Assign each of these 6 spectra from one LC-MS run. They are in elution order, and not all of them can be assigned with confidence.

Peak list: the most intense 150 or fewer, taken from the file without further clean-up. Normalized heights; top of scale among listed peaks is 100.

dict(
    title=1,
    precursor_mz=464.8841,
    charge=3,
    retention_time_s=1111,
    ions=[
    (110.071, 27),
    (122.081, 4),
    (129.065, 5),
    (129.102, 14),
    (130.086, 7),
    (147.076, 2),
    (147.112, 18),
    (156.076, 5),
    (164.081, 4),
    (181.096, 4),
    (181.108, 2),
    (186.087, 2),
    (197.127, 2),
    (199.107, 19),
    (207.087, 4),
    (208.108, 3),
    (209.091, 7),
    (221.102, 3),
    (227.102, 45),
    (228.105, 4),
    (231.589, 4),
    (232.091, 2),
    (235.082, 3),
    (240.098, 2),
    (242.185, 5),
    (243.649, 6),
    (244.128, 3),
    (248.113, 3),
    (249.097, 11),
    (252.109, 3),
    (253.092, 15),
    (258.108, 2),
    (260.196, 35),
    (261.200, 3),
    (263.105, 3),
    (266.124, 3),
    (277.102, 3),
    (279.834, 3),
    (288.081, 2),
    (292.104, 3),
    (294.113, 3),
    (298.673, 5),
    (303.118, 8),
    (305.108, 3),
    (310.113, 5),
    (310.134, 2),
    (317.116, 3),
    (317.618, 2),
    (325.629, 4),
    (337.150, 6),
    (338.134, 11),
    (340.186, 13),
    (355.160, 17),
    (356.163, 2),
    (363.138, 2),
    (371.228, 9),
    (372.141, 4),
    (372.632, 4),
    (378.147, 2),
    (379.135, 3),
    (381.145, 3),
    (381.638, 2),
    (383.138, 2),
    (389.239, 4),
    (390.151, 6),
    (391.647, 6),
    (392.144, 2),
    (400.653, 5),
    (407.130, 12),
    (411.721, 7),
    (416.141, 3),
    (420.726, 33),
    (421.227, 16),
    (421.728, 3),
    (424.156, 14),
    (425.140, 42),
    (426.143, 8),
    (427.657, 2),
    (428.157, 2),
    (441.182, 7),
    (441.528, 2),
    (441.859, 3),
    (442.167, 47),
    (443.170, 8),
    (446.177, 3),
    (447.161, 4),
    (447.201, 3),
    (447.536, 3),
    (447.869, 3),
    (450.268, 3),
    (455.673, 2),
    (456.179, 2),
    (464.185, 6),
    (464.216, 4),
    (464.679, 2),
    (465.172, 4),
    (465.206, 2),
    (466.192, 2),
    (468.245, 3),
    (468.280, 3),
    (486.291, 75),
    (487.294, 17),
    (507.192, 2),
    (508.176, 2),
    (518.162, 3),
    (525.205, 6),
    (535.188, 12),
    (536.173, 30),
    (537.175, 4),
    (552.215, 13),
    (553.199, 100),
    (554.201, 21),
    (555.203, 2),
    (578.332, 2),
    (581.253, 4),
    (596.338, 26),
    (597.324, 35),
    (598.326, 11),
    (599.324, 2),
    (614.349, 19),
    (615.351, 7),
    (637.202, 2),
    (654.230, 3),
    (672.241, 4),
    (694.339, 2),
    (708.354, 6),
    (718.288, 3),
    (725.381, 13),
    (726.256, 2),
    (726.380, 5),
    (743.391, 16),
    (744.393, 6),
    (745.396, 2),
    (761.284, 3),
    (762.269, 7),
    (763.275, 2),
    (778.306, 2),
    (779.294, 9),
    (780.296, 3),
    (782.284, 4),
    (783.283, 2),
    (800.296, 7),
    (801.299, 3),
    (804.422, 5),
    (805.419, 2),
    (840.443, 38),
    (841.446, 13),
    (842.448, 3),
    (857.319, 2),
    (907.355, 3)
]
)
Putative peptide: HN[+0.9840]GDQPEQPELK
Confidence: 0.98
Modifications: deamidation on N2
Monoisotopic mass: 1391.6317 Da
From protein: Forkhead box protein K2 (FOXK2, Q01167)
Protein's organism: Homo sapiens
Matched peaks: 553.199 b5+ | 486.291 y4+ | 227.102 PE internal | 425.140 b4+ | 840.443 y7+ | 597.324 y5-NH3+ | 260.196 y2+ | 420.726 y7++ | 536.173 b5-NH3+ | 110.071 immonium H | 596.338 y5-H2O+ | 554.201 b5+ isotope | 199.107 PE-CO internal | 614.349 y5+ | 147.112 y1+ | 355.160 QPE internal | 487.294 y4+ isotope | 743.391 y6+ | 421.227 y7++ isotope | 253.092 b2+ | 129.102 y1-H2O+ | 340.186 PEL internal | 725.381 y6-H2O+ | 841.446 y7+ isotope | 535.188 b5-H2O+ | 407.130 b4-H2O+ | 598.326 y5-NH3+ isotope | 371.228 y3-H2O+ | 779.294 b7+ | 426.143 b4+ isotope | 130.086 y1-NH3+ | 411.721 y7-H2O++ | 209.091 PE-H2O internal | 762.269 b7-NH3+ | 615.351 y5+ isotope | 525.205 a5+ | 744.393 y6+ isotope | 243.649 y4++ | 337.150 QPE-H2O internal | 390.151 b7++ | 310.113 b3+ | 726.380 y6-H2O+ isotope | 298.673 y5-H2O++ | 242.185 y2-H2O+ | 537.175 b5-NH3+ isotope | 389.239 y3+ | 228.105 PE internal isotope | 581.253 PEQPE internal | 325.629 b6++ | 381.145 b7-H2O++ | 235.082 b2-H2O+ | 261.200 y2+ isotope | 317.116 b6-NH3++ | 842.448 y7+ 2nd isotope | 277.102 b5++ | 780.296 b7+ isotope | 416.141 N[+0.9840]GDQ internal | 907.355 b8+ | 421.728 y7++ 2nd isotope | 292.104 b3-H2O+ | 468.280 y4-H2O+ | 468.245 QPEL internal | 761.284 b7-H2O+ | 555.203 b5+ 2nd isotope | 381.638 b7-NH3++ | 240.098 EQ-H2O internal | 694.339 PEQPEL internal | 599.324 y5-NH3+ 2nd isotope | 763.275 b7-NH3+ isotope | 745.396 y6+ 2nd isotope | 356.163 QPE internal isotope | 258.108 EQ internal | 317.618 b6-NH3++ isotope | 288.081 N[+0.9840]GD internal

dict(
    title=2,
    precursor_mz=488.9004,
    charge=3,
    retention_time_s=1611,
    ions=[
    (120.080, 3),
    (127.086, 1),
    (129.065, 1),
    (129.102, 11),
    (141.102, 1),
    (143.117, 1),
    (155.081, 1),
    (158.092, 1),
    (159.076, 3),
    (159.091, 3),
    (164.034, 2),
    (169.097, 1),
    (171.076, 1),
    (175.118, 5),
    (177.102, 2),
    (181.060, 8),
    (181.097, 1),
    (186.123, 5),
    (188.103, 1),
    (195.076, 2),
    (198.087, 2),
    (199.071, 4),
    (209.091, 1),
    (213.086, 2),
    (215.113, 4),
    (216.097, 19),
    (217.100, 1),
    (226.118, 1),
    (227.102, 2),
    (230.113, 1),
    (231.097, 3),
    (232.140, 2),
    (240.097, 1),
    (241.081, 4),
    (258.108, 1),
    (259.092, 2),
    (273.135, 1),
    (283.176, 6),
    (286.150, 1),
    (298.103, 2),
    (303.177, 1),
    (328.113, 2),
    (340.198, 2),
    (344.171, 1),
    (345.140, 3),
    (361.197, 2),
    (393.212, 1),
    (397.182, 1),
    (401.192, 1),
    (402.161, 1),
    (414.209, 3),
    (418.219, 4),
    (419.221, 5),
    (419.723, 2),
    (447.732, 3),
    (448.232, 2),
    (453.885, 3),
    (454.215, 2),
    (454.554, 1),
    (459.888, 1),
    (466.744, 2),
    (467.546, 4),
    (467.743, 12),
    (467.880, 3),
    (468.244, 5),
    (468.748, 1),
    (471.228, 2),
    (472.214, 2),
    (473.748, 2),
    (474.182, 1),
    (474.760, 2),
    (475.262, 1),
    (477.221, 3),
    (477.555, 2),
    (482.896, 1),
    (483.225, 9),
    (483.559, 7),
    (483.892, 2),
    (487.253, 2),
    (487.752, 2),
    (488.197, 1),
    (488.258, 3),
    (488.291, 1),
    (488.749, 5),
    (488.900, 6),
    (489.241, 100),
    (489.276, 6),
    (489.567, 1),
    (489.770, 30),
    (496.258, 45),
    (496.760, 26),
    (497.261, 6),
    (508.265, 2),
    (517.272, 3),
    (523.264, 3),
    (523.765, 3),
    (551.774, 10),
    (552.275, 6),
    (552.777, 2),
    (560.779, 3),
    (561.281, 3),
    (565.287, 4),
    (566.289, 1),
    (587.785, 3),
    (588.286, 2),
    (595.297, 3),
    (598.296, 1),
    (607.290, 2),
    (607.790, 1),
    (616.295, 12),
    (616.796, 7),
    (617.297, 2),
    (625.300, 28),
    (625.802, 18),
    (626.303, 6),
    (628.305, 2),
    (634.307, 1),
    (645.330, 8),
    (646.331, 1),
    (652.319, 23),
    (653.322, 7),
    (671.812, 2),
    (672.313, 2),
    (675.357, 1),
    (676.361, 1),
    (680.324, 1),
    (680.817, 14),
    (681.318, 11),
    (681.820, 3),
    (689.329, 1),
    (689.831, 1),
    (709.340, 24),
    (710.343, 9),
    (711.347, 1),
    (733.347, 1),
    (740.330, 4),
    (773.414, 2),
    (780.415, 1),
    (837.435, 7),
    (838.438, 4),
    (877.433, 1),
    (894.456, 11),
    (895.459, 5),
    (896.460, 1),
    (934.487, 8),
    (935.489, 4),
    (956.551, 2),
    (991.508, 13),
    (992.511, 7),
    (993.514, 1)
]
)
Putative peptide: SQEEPGK[+57.0215]GSFWR
Confidence: 0.70
Matched peaks: 496.258 y8++ | 625.300 y10++ | 496.760 y8++ isotope | 652.319 y5+ | 216.097 b2+ | 625.802 y10++ isotope | 680.817 y11-NH3++ | 991.508 y8+ | 616.295 y10-H2O++ | 894.456 y7+ | 681.318 y11-NH3++ isotope | 551.774 y9-H2O++ | 483.225 precursor-NH3+++ | 616.796 y10-H2O++ isotope | 653.322 y5+ isotope | 483.559 precursor-NH3+++ isotope | 837.435 y6+ | 992.511 y8+ isotope | 626.303 y10++ 2nd isotope | 497.261 y8++ 2nd isotope | 552.275 y9-H2O++ isotope | 488.900 precursor+++ | 895.459 y7+ isotope | 175.118 y1+ | 419.221 y6++ | 241.081 EE-H2O internal | 199.071 b2-NH3+ | 838.438 y6+ isotope | 447.732 y7++ | 560.779 y9++ | 595.297 y4+ | 345.140 b3+ | 681.820 y11-NH3++ 2nd isotope | 159.091 immonium W | 120.080 immonium F | 231.097 EE-CO internal | 561.281 y9++ isotope | 259.092 EE internal | 508.265 y3+ | 617.297 y10-H2O++ 2nd isotope | 419.723 y6++ isotope | 483.892 precursor-NH3+++ 2nd isotope | 340.198 PGK[+57.0215] internal | 448.232 y7++ isotope | 198.087 b2-H2O+ | 227.102 EP internal | 552.777 y9-H2O++ 2nd isotope | 361.197 y2+ | 328.113 b3-NH3+ | 487.253 y8-H2O++ | 487.752 y8-H2O++ isotope | 155.081 PG internal | 459.888 y11+++ | 993.514 y8+ 2nd isotope | 344.171 y2-NH3+ | 258.108 QE internal | 209.091 EP-H2O internal | 240.097 QE-H2O internal | 482.896 precursor-H2O+++ | 158.092 y1-NH3+ | 877.433 y7-NH3+ | 230.113 QE-CO internal | 127.086 PG-CO internal | 634.307 y5-H2O+ | 474.182 b4+ | 217.100 b2+ isotope | 896.460 y7+ 2nd isotope | 680.324 y11-H2O++ | 188.103 a2+ | 689.831 y11++ isotope | 689.329 y11++

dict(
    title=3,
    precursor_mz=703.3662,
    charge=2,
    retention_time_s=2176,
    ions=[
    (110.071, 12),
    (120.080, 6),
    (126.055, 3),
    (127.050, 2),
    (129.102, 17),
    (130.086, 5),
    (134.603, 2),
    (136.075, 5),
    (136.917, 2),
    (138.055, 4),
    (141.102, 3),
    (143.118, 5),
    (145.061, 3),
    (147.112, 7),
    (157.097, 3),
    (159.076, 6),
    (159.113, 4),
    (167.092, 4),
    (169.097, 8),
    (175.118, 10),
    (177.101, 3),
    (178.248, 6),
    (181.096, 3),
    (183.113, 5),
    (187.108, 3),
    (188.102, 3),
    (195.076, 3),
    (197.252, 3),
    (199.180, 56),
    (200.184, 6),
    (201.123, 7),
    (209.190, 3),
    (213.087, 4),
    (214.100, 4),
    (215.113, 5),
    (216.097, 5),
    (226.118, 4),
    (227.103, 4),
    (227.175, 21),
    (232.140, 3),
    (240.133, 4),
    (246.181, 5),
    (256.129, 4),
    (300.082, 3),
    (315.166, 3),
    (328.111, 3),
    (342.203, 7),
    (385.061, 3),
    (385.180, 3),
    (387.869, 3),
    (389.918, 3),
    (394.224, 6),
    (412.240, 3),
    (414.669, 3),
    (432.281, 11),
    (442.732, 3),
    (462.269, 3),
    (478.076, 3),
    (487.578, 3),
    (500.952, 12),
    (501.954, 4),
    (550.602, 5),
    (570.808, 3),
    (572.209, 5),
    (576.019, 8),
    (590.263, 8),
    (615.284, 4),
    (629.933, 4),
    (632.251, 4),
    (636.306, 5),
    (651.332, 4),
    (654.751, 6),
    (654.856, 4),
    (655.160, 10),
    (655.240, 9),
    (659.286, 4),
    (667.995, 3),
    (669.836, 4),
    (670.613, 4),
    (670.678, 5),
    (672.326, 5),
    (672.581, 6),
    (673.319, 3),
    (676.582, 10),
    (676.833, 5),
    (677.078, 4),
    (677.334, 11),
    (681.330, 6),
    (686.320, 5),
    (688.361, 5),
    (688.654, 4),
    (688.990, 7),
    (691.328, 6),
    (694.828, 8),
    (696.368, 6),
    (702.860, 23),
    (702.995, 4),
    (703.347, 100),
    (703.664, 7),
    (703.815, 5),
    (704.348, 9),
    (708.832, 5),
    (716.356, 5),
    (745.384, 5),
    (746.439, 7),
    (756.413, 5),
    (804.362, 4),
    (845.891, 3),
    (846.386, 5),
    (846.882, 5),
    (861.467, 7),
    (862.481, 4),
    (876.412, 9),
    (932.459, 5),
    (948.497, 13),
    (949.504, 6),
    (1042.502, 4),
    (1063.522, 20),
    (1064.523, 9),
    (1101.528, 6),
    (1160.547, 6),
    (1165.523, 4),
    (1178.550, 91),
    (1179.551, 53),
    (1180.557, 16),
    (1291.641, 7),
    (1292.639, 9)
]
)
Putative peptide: ILDDSDSNLSVVK as its M+1 isotope
Confidence: 0.50
Alternative assignments: IIDDSDSNLSVVK as its M+1 isotope (0.50)
Matched peaks for the leading candidate: 1178.550 y11+ | 199.180 a2+ | 1179.551 y11+ isotope | 702.860 precursor++ | 227.175 b2+ | 1063.522 y10+ | 129.102 y1-H2O+ | 1180.557 y11+ 2nd isotope | 948.497 y9+ | 432.281 y4+ | 1292.639 y12+ isotope | 1064.523 y10+ isotope | 342.203 b3+ | 746.439 y7+ | 861.467 y8+ | 1291.641 y12+ | 147.112 y1+ | 1160.547 y11-H2O+ | 200.184 a2+ isotope | 949.504 y9+ isotope | 246.181 y2+ | 130.086 y1-NH3+ | 659.286 b6+ | 315.166 SNL internal

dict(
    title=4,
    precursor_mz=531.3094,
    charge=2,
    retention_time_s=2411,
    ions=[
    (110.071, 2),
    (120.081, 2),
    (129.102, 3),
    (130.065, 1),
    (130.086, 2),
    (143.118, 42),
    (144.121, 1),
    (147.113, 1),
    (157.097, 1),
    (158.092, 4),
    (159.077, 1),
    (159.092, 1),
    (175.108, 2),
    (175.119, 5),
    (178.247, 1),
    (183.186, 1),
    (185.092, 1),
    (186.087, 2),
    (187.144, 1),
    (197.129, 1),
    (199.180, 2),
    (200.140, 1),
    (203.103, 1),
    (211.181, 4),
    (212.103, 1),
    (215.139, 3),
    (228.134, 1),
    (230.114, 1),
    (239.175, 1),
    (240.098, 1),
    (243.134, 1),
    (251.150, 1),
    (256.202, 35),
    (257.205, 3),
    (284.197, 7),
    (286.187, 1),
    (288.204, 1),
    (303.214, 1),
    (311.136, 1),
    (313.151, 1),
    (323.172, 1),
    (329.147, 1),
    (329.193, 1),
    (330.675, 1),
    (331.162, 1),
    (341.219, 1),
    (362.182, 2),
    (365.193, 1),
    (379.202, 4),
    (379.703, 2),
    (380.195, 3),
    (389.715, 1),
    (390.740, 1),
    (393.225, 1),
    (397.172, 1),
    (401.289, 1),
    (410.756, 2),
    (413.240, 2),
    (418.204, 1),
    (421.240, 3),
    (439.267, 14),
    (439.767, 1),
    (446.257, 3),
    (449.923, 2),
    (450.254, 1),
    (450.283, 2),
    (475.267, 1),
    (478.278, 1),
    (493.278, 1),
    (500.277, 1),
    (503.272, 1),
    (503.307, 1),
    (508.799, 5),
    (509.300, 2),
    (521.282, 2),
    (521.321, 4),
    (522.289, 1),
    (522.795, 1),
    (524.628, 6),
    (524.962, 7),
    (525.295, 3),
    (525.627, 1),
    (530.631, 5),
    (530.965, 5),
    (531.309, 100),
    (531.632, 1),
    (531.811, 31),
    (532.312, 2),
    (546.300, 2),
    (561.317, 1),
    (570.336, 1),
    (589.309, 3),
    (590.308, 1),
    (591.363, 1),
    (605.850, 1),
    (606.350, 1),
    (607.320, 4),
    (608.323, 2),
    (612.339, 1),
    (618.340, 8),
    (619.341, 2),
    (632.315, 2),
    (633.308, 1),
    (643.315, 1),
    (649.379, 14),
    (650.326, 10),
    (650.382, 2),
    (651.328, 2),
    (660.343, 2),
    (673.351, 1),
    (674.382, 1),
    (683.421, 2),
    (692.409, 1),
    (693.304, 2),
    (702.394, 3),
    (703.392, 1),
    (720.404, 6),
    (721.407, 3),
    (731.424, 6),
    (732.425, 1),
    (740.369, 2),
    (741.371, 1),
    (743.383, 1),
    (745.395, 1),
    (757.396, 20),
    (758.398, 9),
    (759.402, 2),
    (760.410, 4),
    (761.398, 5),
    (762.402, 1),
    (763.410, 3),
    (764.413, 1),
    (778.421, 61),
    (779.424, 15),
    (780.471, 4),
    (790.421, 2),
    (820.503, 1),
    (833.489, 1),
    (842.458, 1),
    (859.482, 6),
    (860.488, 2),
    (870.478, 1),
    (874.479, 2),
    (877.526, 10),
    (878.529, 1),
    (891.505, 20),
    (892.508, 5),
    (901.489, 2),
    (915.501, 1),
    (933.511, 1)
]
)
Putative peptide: [+57.0215]-LIEQAFRK
Confidence: 0.80
Matched peaks: 531.309 precursor++ | 778.421 y6+ | 143.118 a1+ | 256.202 a2+ | 531.811 precursor++ isotope | 891.505 y7+ | 779.424 y6+ isotope | 649.379 y5+ | 284.197 b2+ | 892.508 y7+ isotope | 761.398 y6-NH3+ | 521.321 y4+ | 760.410 y6-H2O+ | 215.139 IE-CO internal | 129.102 y1-H2O+ | 446.257 y7++ | 257.205 a2+ isotope | 532.312 precursor++ 2nd isotope | 450.283 y3+ | 650.382 y5+ isotope | 413.240 b3+ | 120.081 immonium F | 130.086 y1-NH3+ | 874.479 y7-NH3+ | 522.795 precursor-NH3++ | 311.136 EQA-H2O internal | 144.121 a1+ isotope | 389.715 y6++ | 303.214 y2+ | 147.113 y1+ | 286.187 y2-NH3+ | 915.501 b7+ | 762.402 y6-NH3+ isotope | 329.147 EQA internal | 243.134 IE internal | 503.307 y4-H2O+ | 503.272 QAFR internal | 612.339 b5+

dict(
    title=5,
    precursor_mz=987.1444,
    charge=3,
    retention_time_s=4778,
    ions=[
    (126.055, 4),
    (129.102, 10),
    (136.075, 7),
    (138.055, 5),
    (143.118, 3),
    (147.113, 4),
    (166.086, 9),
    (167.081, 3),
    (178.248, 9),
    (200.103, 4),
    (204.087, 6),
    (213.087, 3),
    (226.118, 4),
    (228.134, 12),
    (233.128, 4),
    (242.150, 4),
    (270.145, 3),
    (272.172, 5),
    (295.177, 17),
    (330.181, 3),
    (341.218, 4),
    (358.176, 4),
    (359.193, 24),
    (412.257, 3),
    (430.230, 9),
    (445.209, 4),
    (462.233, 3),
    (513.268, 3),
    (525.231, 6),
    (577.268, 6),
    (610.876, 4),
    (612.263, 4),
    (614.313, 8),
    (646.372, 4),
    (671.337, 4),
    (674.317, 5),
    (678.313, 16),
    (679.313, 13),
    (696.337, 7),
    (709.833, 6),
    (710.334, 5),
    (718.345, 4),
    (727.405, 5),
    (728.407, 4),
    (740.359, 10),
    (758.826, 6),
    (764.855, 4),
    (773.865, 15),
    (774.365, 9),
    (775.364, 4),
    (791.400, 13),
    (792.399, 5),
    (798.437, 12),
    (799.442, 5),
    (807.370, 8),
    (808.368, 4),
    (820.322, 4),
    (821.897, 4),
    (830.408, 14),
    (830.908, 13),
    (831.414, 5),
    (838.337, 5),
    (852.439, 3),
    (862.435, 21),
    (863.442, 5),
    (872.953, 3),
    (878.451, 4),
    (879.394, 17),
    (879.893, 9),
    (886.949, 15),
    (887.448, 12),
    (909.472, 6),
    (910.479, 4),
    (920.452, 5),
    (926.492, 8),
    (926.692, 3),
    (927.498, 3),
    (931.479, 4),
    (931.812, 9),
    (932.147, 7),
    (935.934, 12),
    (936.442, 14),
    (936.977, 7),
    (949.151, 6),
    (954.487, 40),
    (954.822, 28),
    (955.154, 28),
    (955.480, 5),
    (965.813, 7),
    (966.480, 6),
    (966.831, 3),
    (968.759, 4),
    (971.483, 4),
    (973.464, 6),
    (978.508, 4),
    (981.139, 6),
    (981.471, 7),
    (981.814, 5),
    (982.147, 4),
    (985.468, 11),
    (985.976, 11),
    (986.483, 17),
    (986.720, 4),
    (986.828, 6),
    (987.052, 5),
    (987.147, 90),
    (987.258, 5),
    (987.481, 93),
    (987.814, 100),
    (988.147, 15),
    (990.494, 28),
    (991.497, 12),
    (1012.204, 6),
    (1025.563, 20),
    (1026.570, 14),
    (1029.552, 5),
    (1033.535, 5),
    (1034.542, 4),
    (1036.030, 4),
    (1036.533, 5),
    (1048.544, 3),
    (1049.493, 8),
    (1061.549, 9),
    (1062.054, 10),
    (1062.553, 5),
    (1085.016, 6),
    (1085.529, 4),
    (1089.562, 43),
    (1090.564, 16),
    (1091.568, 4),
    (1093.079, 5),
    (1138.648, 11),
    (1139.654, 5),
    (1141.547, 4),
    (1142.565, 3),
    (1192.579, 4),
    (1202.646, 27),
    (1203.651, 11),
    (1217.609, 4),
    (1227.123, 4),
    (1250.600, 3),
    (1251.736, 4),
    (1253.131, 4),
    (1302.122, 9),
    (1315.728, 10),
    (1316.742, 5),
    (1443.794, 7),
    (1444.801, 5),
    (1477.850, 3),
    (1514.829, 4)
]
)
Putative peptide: S[+79.9663]PKDDSKPPYSYAQLIVQAITM[+15.9949]APDK
Confidence: 0.99
Modifications: phosphorylation on S1 and oxidation on M22
Monoisotopic mass: 2958.4086 Da
From protein: Forkhead box protein K2 (FOXK2, Q01167)
Protein's organism: Homo sapiens
Cleavage: one end was not made by the enzyme
Matched peaks: 987.814 precursor+++ 2nd isotope | 987.481 precursor+++ isotope | 987.147 precursor+++ | 1089.562 y10+ | 954.487 precursor-H3PO4+++ | 954.822 precursor-H3PO4+++ isotope | 955.154 precursor-H3PO4+++ 2nd isotope | 990.494 y9+ | 1202.646 y11+ | 359.193 y3+ | 862.435 y8+ | 1025.563 y10-CH4SO+ | 986.483 b17++ 2nd isotope | 879.394 b15++ | 295.177 b3-H3PO4+ | 678.313 y6+ | 1090.564 y10+ isotope | 773.865 b14-H3PO4++ | 988.147 precursor+++ 3rd isotope | 886.949 b16-H3PO4++ | 1026.570 y10-CH4SO+ isotope | 936.442 b16++ isotope | 830.408 b15-H3PO4++ | 830.908 b15-H3PO4++ isotope | 791.400 y7+ | 679.313 PPYSYA internal | 887.448 b16-H3PO4++ isotope | 991.497 y9+ isotope | 935.934 b16++ | 798.437 y8-CH4SO+ | 228.134 VQ internal | 1203.651 y11+ isotope | 1138.648 y11-CH4SO+ | 985.468 b17++ | 985.976 b17++ isotope | 740.359 b7-H3PO4+ | 1062.054 y19++ isotope | 1315.728 y12+ | 129.102 y1-H2O+ | 879.893 b15++ isotope | 1061.549 y19++ | 430.230 y4+ | 931.812 y25+++ isotope | 774.365 b14-H3PO4++ isotope | 614.313 y6-CH4SO+ | 926.492 y9-CH4SO+ | 1049.493 b18++ | 965.813 precursor-CH4SO+++ | 932.147 y25+++ 2nd isotope | 1443.794 y13+ | 981.471 precursor-H2O+++ isotope | 136.075 immonium Y | 758.826 b13++ | 577.268 y5+ | 981.139 precursor-H2O+++ | 525.231 b5-H3PO4+ | 1085.016 b19++ | 973.464 y9-NH3+ | 709.833 b13-H3PO4++ | 1036.533 b19-H3PO4++ isotope | 1316.742 y12+ isotope | 1444.801 y13+ isotope | 799.442 y8-CH4SO+ isotope | 1062.553 y19++ 2nd isotope | 710.334 b13-H3PO4++ isotope | 1139.654 y11-CH4SO+ isotope | 955.480 precursor-H3PO4+++ 3rd isotope | 674.317 b12-H3PO4++ | 792.399 y7+ isotope | 838.337 b7+ | 831.414 b15-H3PO4++ 2nd isotope | 981.814 precursor-H2O+++ 2nd isotope | 863.442 y8+ isotope | 1029.552 y19-CH4SO++ | 1141.547 b20++ | 1251.736 y12-CH4SO+ | 200.103 AQ internal | 982.147 precursor-H2O+++ 3rd isotope | 671.337 PKDDSK internal | 341.218 IVQ internal | 1036.030 b19-H3PO4++ | 612.263 b6-H3PO4+ | 931.479 y25+++ | 1514.829 y14+ | 820.322 b7-H2O+ | 1217.609 y22-H2O++ | 358.176 PPY internal | 445.209 PPYS internal | 1091.568 y10+ 2nd isotope | 242.150 QL internal | 147.113 y1+ | 927.498 y9-CH4SO+ isotope | 167.081 b2-H3PO4+ | 213.087 PD internal | 513.268 y5-CH4SO+ | 412.257 IVQA internal

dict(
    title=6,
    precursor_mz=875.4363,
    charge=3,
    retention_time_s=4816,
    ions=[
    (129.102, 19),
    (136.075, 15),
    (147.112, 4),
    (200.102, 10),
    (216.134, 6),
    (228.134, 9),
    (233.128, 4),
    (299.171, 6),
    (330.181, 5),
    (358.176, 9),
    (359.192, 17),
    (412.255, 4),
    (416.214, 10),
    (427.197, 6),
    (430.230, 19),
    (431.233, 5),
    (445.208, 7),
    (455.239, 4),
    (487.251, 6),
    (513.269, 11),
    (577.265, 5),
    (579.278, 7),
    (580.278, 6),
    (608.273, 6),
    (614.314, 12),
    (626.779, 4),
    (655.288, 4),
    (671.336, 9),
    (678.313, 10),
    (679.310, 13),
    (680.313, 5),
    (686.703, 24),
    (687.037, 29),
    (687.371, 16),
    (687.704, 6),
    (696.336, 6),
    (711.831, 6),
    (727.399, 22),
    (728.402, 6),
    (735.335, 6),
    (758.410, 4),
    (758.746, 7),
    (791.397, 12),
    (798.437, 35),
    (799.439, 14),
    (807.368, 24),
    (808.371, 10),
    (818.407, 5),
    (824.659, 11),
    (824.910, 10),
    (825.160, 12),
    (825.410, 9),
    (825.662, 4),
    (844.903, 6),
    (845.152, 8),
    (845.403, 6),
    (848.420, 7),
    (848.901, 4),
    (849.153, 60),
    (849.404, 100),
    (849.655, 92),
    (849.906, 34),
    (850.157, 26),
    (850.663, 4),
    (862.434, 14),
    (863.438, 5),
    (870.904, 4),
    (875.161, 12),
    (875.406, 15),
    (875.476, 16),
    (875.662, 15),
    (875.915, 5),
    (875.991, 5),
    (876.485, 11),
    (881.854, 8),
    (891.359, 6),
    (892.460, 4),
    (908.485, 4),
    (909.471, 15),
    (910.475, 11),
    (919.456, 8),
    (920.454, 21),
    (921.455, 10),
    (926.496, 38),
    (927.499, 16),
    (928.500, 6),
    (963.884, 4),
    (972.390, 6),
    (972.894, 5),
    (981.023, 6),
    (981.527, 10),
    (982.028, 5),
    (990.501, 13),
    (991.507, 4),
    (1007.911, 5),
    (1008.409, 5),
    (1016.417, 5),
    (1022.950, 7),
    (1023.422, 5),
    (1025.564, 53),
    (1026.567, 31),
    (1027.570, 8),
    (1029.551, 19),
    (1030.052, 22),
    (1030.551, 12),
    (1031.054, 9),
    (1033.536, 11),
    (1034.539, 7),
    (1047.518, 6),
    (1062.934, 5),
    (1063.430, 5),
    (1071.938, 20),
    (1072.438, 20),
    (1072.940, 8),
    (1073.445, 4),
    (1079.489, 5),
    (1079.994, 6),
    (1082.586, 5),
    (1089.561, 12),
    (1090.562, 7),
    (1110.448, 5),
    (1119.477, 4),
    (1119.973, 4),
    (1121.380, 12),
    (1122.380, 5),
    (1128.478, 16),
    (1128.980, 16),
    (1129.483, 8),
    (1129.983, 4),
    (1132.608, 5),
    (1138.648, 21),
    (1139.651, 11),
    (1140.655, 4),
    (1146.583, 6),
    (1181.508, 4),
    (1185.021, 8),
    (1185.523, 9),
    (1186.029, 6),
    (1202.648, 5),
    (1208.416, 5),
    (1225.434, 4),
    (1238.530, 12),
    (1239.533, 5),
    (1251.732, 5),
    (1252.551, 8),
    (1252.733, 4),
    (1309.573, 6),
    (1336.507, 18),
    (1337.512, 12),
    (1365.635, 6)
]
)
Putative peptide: [+57.0215]-DDSKPPYSYAQLIVQAITM[+15.9949]APDK
Confidence: 0.15
Alternative assignments: DD[+57.0215]SKPPYSYAQLIVQAITM[+15.9949]APDK (0.10); D[+57.0215]DSKPPYSYAQLIVQAITM[+15.9949]APDK (0.10)
Matched peaks for the leading candidate: 1025.564 y10-CH4SO+ | 926.496 y9-CH4SO+ | 798.437 y8-CH4SO+ | 1026.567 y10-CH4SO+ isotope | 727.399 y7-CH4SO+ | 1138.648 y11-CH4SO+ | 430.230 y4+ | 129.102 y1-H2O+ | 359.192 y3+ | 927.499 y9-CH4SO+ isotope | 136.075 immonium Y | 799.439 y8-CH4SO+ isotope | 862.434 y8+ | 990.501 y9+ | 679.310 b6-H2O+ | 1089.561 y10+ | 614.314 y6-CH4SO+ | 791.397 y7+ | 1139.651 y11-CH4SO+ isotope | 513.269 y5-CH4SO+ | 678.313 y6+ | 1027.570 y10-CH4SO+ 2nd isotope | 1090.562 y10+ isotope | 928.500 y9-CH4SO+ 2nd isotope | 728.402 y7-CH4SO+ isotope | 711.831 b12++ | 1309.573 b11+ | 1251.732 y12-CH4SO+ | 577.265 y5+ | 1202.648 y11+ | 680.313 b6-H2O+ isotope | 863.438 y8+ isotope | 431.233 y4+ isotope | 991.507 y9+ isotope | 147.112 y1+ | 1252.733 y12-CH4SO+ isotope | 1140.655 y11-CH4SO+ 2nd isotope | 1181.508 b10+ | 655.288 b11++

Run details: The sample originates from Homo sapiens. Digestion was done with trypsin. Spectra were acquired by HCD fragmentation; the instrument was Orbitrap Fusion Lumos.